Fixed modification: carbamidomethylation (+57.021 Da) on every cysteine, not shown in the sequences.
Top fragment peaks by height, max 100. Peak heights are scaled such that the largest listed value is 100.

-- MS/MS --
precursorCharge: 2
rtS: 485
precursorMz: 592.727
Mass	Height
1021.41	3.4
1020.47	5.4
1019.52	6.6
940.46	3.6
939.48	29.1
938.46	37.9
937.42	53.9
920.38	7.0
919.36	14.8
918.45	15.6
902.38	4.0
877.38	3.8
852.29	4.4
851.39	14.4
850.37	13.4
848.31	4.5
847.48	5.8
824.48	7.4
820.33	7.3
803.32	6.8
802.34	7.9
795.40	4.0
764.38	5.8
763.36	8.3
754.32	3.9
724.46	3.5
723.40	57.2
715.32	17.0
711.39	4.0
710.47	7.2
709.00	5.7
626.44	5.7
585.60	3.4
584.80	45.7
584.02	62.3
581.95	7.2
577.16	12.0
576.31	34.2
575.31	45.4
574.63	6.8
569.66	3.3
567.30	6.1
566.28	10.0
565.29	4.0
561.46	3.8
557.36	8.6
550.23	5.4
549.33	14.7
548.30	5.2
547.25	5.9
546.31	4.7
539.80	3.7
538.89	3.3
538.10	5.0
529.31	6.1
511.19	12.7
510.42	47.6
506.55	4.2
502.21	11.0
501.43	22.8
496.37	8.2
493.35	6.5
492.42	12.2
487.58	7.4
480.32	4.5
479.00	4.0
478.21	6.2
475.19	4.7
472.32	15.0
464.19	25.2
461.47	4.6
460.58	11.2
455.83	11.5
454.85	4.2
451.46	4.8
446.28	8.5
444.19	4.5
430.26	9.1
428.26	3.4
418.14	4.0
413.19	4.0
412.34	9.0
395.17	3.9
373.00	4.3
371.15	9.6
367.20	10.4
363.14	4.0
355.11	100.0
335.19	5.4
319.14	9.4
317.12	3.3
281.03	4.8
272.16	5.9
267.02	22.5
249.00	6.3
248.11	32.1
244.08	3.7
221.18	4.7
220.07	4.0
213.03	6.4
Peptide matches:
* SCSSCQHATF, confident, 99%
Bond coverage: 7 of 9 | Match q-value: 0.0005 | Cleavage: one end was not made by the enzyme | Stretches of unproven order: C5-Q6, H7-A8
Fragment matches:
a2: 220.07
b2: 248.11
y2: 267.02
b3-H2O: 317.12
b3: 335.19
y4: 475.19
b9^2+: 510.42
y9^2+: 549.33
precursor-H2O^2+: 584.02
y6: 763.36
y7: 850.37
b8: 918.45
y8: 937.42
y8 isotope: 938.46
b9: 1019.52
b9 isotope: 1020.47

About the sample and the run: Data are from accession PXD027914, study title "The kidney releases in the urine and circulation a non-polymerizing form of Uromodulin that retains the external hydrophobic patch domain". This one is from Homo sapiens. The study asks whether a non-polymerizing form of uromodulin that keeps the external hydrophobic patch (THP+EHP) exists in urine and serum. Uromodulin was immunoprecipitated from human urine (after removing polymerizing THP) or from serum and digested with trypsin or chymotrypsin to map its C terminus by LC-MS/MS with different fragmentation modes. Experimental condition: method: Orbitrap Fusion Lumos, chymotrypsin digest, CID. Proteolysis: chymotrypsin. Fragmentation used: CID. Fragments were measured at unit resolution, so match them within 0.5 m/z.